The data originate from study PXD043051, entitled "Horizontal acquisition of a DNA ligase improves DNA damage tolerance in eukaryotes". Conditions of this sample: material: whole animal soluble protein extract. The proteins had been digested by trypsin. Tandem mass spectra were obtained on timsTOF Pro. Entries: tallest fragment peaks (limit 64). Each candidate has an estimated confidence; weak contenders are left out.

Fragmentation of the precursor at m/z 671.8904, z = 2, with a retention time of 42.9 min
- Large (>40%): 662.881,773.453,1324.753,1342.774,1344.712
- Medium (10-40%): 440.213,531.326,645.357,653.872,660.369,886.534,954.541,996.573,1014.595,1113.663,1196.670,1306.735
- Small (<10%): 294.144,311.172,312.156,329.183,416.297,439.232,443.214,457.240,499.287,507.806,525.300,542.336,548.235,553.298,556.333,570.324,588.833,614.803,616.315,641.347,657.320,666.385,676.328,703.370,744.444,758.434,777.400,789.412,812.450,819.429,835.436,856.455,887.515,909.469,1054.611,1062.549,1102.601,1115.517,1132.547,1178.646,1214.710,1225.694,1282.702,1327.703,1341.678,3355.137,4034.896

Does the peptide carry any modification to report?
Modifications to report: none.

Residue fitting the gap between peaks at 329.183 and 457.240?
They sit 128.057 apart, and that matches glutamine (Q) (residue mass 128.059).

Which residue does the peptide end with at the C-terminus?
Lysine, symbol K.

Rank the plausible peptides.
QTVQILEDLRK
Confidence: near certain, 99%
Could also be: none

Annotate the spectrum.
mz,ion
311.17,b3-H2O+
312.16,b3-NH3+
329.18,b3+
416.30,y3+
439.23,b4-H2O+
440.21,b4-NH3+
457.24,b4+
499.29,y8-NH3++
507.81,y8++
531.33,y4+
553.30,b5-NH3+
570.32,b5+
660.37,y5+
662.88,p-H2O++
666.39,b6-NH3+
773.45,y6+
812.45,b7+
886.53,y7+
909.47,b8-H2O+
996.57,y8-H2O+
1014.60,y8+
1113.66,y9+
1178.65,b10-H2O+
1196.67,b10+
1214.71,y10+
1342.77,p+

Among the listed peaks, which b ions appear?
b3, b4, b5, b7 and b10.